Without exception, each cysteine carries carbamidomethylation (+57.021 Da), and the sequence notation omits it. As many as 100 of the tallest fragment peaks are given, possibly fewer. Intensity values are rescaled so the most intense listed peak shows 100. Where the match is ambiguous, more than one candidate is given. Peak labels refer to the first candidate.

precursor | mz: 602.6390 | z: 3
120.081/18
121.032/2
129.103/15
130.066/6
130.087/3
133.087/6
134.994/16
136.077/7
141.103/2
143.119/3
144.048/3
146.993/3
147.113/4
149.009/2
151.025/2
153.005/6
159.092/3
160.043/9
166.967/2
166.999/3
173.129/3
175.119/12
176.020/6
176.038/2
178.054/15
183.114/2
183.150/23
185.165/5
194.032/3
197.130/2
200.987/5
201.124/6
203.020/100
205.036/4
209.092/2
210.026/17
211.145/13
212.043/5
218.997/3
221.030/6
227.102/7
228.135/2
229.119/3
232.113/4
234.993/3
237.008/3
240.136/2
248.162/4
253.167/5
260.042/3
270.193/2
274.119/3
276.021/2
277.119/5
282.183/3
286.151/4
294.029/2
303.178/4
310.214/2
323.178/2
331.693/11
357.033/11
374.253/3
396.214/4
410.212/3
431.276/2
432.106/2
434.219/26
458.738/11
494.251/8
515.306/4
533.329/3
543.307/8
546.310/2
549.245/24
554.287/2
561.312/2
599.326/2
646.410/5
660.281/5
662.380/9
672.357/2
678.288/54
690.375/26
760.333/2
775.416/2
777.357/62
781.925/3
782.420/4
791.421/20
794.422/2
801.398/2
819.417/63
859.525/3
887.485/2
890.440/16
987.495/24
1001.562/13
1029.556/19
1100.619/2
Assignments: none
Proposed peptide: unassigned

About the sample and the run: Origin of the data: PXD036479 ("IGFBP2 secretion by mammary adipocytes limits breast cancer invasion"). The analysed material came from Homo sapiens. Sample details: material: conditioned medium; extract: GFP-trap immunoprecipitation after DTBP cross-linking. For digestion, trypsin was used. Instrument = Q Exactive HF; fragmentation = HCD.